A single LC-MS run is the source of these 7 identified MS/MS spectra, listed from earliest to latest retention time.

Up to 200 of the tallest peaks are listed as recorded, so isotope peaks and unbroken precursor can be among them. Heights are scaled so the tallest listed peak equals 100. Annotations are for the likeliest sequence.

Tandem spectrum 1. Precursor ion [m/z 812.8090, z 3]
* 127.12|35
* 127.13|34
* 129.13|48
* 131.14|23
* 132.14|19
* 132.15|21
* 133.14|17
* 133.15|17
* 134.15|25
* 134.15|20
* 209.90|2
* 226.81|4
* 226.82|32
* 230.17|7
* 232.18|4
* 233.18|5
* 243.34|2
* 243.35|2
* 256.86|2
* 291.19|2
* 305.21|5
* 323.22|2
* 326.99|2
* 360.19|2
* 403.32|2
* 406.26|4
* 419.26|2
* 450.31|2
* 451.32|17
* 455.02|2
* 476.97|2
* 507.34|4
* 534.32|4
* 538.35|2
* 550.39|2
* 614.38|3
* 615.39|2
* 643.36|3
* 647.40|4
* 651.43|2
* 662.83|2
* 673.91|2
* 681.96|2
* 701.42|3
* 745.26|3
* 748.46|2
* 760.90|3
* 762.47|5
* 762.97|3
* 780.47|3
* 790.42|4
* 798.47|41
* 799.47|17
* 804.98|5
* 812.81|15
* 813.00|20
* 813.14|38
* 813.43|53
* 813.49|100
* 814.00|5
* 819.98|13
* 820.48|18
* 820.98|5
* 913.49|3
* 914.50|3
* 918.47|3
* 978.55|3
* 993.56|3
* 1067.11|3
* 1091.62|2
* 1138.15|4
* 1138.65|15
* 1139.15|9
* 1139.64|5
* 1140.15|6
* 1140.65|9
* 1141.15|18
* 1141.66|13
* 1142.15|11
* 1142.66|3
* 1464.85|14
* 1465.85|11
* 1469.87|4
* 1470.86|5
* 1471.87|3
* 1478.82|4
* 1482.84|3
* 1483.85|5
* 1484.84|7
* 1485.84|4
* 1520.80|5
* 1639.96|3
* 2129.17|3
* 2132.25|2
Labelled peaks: 127.12 = reporter | 127.13 = reporter | 129.13 = reporter | 131.14 = reporter | 132.14 = reporter | 132.15 = reporter | 133.14 = reporter | 133.15 = reporter | 134.15 = reporter | 134.15 = reporter | 305.21 = tag ion | 406.26 = b1 | 451.32 = y1 | 534.32 = b2 | 614.38 = y2 | 615.39 = y2 13C | 647.40 = b3 | 701.42 = y3 | 748.46 = b4 | 762.47 = b8++ | 762.97 = b8++ 13C | 780.47 = y8++ | 798.47 = y4 | 799.47 = y4 13C | 812.81 = parent+++ | 813.14 = parent+++ 13C | 819.98 = b9++ | 820.48 = b9++ 13C | 820.98 = b9++ 13C2 | 913.49 = y5 | 914.50 = y5 13C | 978.55 = b6 | 993.56 = b12++ | 1091.62 = b7
Potential peptides:
  [TMTpro]-TQITETLK[TMTpro]DPSYK[TMTpro] | near certain
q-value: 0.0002

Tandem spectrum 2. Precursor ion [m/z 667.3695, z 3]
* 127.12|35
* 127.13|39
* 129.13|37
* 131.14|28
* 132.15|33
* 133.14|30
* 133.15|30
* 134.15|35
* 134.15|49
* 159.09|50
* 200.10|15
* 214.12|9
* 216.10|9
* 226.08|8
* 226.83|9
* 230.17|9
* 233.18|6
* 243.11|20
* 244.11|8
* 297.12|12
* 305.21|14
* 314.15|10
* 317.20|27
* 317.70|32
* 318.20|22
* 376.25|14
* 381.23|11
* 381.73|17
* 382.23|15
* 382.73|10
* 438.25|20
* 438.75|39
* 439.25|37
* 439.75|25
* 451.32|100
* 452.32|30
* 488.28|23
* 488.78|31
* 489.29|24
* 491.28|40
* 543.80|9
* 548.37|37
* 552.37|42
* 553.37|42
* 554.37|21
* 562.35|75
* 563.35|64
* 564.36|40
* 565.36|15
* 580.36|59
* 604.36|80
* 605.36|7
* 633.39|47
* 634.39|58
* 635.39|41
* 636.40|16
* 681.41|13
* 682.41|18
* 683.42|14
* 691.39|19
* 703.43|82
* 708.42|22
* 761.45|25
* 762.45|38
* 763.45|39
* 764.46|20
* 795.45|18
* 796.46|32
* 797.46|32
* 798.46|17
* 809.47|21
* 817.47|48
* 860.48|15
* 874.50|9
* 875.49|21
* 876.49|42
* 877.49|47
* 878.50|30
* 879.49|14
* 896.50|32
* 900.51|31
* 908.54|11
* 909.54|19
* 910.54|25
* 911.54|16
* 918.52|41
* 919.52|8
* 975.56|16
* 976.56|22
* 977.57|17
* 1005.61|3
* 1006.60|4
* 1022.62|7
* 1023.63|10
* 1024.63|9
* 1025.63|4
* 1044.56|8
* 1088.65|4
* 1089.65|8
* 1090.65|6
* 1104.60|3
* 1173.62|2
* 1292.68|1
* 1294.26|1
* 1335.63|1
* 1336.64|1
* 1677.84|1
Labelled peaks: 127.12 = reporter | 127.13 = reporter | 129.13 = reporter | 131.14 = reporter | 132.15 = reporter | 133.14 = reporter | 133.15 = reporter | 134.15 = reporter | 134.15 = reporter | 159.09 = imm. W | 214.12 = internal VN | 216.10 = internal NT | 305.21 = tag ion | 376.25 = b1 | 451.32 = y1 | 452.32 = y1 13C | 491.28 = b2 | 562.35 = y2-H2O | 580.36 = y2 | 604.36 = b3 | 605.36 = b3 13C | 691.39 = y3-NH3 | 703.43 = b4 | 708.42 = y3 | 809.47 = y4 | 817.47 = b5 | 896.50 = y5 | 900.51 = b6-H2O | 918.52 = b6 | 919.52 = b6 13C | 1104.60 = b7 | 1173.62 = b8-H2O | 1292.68 = b9
Potential peptides:
  [TMTpro]-ADLVNTWSTQEK[TMTpro] | near certain
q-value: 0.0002

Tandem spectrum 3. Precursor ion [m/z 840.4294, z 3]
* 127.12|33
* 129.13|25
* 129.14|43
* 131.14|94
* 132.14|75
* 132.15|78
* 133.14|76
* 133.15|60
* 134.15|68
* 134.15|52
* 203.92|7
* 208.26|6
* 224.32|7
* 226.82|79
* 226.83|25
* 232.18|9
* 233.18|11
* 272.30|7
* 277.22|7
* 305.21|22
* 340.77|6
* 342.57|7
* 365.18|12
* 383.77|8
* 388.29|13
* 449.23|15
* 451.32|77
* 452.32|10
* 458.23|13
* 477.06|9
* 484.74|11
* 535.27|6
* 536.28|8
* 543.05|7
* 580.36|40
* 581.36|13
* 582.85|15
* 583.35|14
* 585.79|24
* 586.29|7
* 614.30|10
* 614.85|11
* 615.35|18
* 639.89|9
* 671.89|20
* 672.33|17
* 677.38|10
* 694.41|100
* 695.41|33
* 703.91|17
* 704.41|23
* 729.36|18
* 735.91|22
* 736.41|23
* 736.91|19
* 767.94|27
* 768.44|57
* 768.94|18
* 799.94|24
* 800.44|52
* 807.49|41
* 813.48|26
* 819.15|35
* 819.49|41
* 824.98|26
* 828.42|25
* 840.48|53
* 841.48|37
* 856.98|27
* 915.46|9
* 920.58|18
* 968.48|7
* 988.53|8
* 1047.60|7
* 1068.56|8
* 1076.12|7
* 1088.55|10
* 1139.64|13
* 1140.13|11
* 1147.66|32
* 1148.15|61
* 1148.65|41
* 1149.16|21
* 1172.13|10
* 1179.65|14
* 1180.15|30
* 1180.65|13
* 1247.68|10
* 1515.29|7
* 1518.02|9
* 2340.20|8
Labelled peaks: 127.12 = reporter | 129.13 = reporter | 129.14 = reporter | 131.14 = reporter | 132.14 = reporter | 132.15 = reporter | 133.14 = reporter | 133.15 = reporter | 134.15 = reporter | 134.15 = reporter | 305.21 = tag ion | 451.32 = y1 | 452.32 = y1 13C | 580.36 = y2 | 581.36 = y2 13C | 672.33 = b3 | 677.38 = y3-NH3 | 694.41 = y3 | 695.41 = y3 13C | 729.36 = b4 | 828.42 = b5 | 915.46 = b6 | 968.48 = b7-H2O
Potential peptides:
  [TMTpro]-M[Oxidation]GYGVSATTGTANFFNEK[TMTpro] | very likely
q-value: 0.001

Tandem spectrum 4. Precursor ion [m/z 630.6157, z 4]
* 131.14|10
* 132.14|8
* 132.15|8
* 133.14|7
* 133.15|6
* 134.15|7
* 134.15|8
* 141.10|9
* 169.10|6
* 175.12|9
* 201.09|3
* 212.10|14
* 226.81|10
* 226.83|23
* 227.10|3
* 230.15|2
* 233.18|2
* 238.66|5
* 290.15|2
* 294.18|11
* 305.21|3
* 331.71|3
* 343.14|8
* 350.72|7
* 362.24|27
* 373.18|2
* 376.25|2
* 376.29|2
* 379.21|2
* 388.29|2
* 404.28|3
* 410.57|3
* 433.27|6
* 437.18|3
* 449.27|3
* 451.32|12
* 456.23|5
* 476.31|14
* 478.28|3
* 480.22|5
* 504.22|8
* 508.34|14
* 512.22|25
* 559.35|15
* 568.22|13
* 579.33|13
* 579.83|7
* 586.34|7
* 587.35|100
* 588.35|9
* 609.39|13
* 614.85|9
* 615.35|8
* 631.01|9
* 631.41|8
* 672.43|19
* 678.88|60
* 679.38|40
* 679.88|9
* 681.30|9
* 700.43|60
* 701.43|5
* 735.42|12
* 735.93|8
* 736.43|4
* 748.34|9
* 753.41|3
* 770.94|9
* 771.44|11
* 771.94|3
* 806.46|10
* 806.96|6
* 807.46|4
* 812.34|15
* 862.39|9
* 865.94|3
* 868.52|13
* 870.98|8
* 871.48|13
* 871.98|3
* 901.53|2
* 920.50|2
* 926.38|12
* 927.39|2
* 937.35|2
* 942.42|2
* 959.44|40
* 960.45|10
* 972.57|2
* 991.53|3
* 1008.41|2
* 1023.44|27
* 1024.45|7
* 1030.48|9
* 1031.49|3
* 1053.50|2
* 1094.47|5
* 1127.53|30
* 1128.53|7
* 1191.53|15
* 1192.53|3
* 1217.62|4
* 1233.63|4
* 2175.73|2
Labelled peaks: 131.14 = reporter | 132.14 = reporter | 132.15 = reporter | 133.14 = reporter | 133.15 = reporter | 134.15 = reporter | 134.15 = reporter | 305.21 = tag ion | 331.71 = y4-H2O++ | 451.32 = y1 | 508.34 = y2 | 579.33 = b9++ | 579.83 = b9++ 13C | 609.39 = y3 | 614.85 = b10++ | 615.35 = b10++ 13C | 678.88 = b11++ | 679.38 = b11++ 13C | 679.88 = b11++ 13C2 | 735.42 = b12++ | 735.93 = b12++ 13C | 736.43 = b12++ 13C2 | 770.94 = b13++ | 771.44 = b13++ 13C | 771.94 = b13++ 13C2 | 806.46 = b14++ | 806.96 = b14++ 13C | 807.46 = b14++ 13C2 | 870.98 = b15++ | 871.48 = b15++ 13C | 871.98 = b15++ 13C2
Potential peptides:
  [TMTpro]-RLSGPLGGDAQIAAEVATGK[TMTpro] | near certain
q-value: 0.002
Probable second peptide in the scan: [TMTpro]-GPQLPAPNMLM[Oxidation]MDR/3 at m/z 630.99, with 175.12 = y1 | 290.15 = y2 | 568.22 = y4 | 587.35 = b3 | 681.30 = y5 | 700.43 = b4 | 812.34 = y6 | 868.52 = b6 | 926.38 = y7 | 1023.44 = y8 | 1094.47 = y9 | 1191.53 = y10

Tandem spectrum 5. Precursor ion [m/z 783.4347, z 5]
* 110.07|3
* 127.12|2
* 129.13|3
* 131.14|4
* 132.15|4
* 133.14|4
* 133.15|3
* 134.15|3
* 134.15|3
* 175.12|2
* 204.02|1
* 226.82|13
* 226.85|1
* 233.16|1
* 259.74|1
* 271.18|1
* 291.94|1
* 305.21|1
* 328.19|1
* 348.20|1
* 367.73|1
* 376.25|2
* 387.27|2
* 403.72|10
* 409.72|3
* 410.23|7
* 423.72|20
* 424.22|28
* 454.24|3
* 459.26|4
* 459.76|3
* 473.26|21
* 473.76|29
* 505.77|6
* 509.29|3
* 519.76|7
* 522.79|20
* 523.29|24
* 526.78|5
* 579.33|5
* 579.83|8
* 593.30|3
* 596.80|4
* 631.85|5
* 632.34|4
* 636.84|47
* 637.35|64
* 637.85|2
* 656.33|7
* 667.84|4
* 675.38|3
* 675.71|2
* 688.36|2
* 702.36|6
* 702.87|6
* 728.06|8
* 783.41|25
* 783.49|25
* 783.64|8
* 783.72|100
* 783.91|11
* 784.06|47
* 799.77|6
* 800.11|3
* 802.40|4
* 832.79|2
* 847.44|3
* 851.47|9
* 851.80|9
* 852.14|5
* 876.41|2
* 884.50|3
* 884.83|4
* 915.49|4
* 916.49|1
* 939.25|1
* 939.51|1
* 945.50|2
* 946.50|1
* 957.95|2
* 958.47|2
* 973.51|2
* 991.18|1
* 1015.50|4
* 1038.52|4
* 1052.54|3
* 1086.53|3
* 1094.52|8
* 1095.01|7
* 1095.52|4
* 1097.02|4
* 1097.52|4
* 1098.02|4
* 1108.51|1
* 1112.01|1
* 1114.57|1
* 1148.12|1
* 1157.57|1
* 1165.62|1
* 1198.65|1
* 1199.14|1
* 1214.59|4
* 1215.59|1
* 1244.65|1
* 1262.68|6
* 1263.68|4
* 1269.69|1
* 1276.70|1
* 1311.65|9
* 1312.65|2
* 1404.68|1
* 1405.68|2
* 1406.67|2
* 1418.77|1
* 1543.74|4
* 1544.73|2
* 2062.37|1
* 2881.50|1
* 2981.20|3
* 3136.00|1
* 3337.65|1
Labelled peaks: 110.07 = imm. H | 127.12 = reporter | 129.13 = reporter | 131.14 = reporter | 132.15 = reporter | 133.14 = reporter | 133.15 = reporter | 134.15 = reporter | 134.15 = reporter | 175.12 = y1 | 271.18 = y2-NH3 | 305.21 = tag ion | 328.19 = internal DVL | 348.20 = internal PLH | 387.27 = y3 | 459.26 = b2-H2O | 522.79 = b8-H2O++ | 523.29 = b8-H2O++ 13C | 526.78 = y9++ | 631.85 = y11++ | 632.34 = y11++ 13C | 675.38 = b14+++ | 675.71 = b14+++ 13C | 688.36 = y6 | 728.06 = b16+++ | 802.40 = y7 | 851.47 = b20+++ | 851.80 = b20+++ 13C | 852.14 = b20+++ 13C2 | 884.50 = b21+++ | 884.83 = b21+++ 13C | 915.49 = y8 | 916.49 = y8 13C | 1052.54 = y9 | 1148.12 = b17++ | 1165.62 = y10 | 1198.65 = b18++ | 1262.68 = y11 | 1276.70 = b20++ | 1418.77 = y13
Potential peptides:
  [TMTpro]-GDRVTGATK[TMTpro]PATMETGLTVGVPLHINEGDVLR | very likely
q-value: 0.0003
Probable second peptide in the scan: [TMTpro]-RETDTMPGAAGSSWYFLR/3 at m/z 783.72, with 958.47 = y7 | 1015.50 = y8 | 1038.52 = b6 | 1086.53 = y9 | 1157.57 = y10 | 1214.59 = y11 | 1311.65 = y12 | 1543.74 = y14

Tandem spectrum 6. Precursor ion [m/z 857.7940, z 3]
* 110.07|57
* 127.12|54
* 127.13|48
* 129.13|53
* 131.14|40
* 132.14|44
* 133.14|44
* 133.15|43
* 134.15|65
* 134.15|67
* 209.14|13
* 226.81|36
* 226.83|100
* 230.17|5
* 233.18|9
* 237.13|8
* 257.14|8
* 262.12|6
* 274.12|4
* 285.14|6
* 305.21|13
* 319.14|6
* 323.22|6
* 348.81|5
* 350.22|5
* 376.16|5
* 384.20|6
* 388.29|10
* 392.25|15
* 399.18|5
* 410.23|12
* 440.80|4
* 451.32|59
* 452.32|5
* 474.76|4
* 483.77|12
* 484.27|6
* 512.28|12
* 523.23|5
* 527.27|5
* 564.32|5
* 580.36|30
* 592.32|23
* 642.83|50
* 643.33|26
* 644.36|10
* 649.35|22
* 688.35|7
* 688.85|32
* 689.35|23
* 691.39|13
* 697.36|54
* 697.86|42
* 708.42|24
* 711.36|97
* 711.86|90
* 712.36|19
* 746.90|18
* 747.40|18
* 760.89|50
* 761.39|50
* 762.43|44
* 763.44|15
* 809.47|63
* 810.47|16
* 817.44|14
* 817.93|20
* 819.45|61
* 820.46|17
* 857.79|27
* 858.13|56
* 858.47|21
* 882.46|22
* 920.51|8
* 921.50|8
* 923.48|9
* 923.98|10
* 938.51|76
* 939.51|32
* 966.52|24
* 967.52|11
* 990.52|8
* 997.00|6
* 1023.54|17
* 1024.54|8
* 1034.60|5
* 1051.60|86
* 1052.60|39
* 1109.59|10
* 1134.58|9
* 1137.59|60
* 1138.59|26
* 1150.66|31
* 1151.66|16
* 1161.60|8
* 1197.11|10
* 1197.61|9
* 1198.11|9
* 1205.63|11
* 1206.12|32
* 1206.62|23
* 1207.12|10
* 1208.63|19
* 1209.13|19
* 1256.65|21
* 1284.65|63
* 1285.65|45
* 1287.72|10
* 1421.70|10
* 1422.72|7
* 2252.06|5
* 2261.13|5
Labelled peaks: 110.07 = imm. H | 127.12 = reporter | 127.13 = reporter | 129.13 = reporter | 131.14 = reporter | 132.14 = reporter | 133.14 = reporter | 133.15 = reporter | 134.15 = reporter | 134.15 = reporter | 209.14 = internal HV-CO | 237.13 = internal HV | 257.14 = internal FH-CO | 262.12 = internal NF | 285.14 = internal FH | 305.21 = tag ion | 319.14 = internal FGN | 350.22 = internal HVI | 376.16 = internal GFGN | 384.20 = internal FHV | 392.25 = b1 | 399.18 = internal NFH | 451.32 = y1 | 452.32 = y1 13C | 580.36 = y2 | 592.32 = b3 | 644.36 = y8++ | 649.35 = b4 | 691.39 = y3-NH3 | 708.42 = y3 | 711.36 = b11++ | 711.86 = b11++ 13C | 712.36 = b11++ 13C2 | 760.89 = b12++ | 761.39 = b12++ 13C | 762.43 = b5 | 763.44 = b5 13C | 809.47 = y4 | 810.47 = y4 13C | 817.44 = b13++ | 817.93 = b13++ 13C | 819.45 = b6 | 820.46 = b6 13C | 857.79 = parent+++ | 858.13 = parent+++ 13C | 920.51 = y5-H2O | 921.50 = y5-H2O 13C | 923.48 = b15-H2O++ | 923.98 = b15-H2O++ 13C | 938.51 = y5 | 939.51 = y5 13C | 966.52 = b7 | 967.52 = b7 13C | 990.52 = y15++ | 1023.54 = b8 | 1024.54 = b8 13C | 1051.60 = y6 | 1052.60 = y6 13C | 1109.59 = a9 | 1137.59 = b9 | 1138.59 = b9 13C | 1150.66 = y7 | 1151.66 = y7 13C | 1256.65 = a10 | 1284.65 = b10 | 1285.65 = b10 13C | 1287.72 = y8 | 1421.70 = b11 | 1422.72 = b11 13C
Potential peptides:
  [TMTpro]-SAEGLGFGNFHVIETQEK[TMTpro] | near certain
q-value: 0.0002

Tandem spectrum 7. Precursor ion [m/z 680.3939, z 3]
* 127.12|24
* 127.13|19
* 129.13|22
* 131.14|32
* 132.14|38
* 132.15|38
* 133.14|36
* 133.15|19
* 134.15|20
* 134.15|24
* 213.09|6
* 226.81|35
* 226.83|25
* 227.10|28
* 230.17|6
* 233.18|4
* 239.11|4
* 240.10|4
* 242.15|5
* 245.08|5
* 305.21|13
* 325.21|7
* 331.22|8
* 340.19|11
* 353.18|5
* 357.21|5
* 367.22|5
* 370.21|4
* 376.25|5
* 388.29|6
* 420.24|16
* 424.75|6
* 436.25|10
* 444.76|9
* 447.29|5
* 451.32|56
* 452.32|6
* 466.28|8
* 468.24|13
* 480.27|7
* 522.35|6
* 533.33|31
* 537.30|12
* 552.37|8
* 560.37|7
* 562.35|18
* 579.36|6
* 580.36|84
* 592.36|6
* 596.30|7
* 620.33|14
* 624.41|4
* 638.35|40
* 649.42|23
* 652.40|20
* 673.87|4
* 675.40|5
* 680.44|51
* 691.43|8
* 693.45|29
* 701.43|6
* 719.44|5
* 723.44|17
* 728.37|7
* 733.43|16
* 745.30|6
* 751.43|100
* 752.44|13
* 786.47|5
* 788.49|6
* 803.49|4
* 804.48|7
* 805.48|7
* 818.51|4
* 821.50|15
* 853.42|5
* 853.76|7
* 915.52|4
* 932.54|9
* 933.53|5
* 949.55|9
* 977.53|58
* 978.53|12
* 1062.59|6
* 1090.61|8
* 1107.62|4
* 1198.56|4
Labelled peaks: 127.12 = reporter | 127.13 = reporter | 129.13 = reporter | 131.14 = reporter | 132.14 = reporter | 132.15 = reporter | 133.14 = reporter | 133.15 = reporter | 134.15 = reporter | 134.15 = reporter | 227.10 = internal PE | 242.15 = internal IQ | 305.21 = tag ion | 340.19 = internal LPE | 370.21 = internal IQQ | 436.25 = b1 | 451.32 = y1 | 452.32 = y1 13C | 466.28 = y5-H2O++ | 468.24 = internal PEIQ | 537.30 = b2 | 562.35 = y2-H2O | 580.36 = y2 | 596.30 = internal PEIQQ | 638.35 = b3 | 693.45 = y3 | 723.44 = a4 | 733.43 = b4-H2O | 751.43 = b4 | 752.44 = b4 13C | 803.49 = y4-H2O | 804.48 = y4-NH3 | 821.50 = y4 | 932.54 = y5-NH3 | 977.53 = b6 | 978.53 = b6 13C | 1090.61 = b7
Potential peptides:
  [TMTpro]-MTTLPEIQQIEK[TMTpro] | near certain
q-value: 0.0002

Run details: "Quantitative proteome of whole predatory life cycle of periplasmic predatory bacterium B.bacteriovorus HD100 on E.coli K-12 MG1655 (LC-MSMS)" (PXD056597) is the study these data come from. organism=Bdellovibrio bacteriovorus HD100. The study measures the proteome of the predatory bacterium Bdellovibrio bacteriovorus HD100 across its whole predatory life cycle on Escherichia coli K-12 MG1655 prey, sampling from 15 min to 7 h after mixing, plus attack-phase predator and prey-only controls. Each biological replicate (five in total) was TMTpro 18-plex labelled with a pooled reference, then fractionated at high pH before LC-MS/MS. Experimental condition: strain: HD100 and K-12 MG1655; material: cell pellet; genotype: wild type; medium: Ca/HEPES buffer. Proteins were subjected to digestion with trypsin. The mass spectrometer was Orbitrap Fusion Lumos.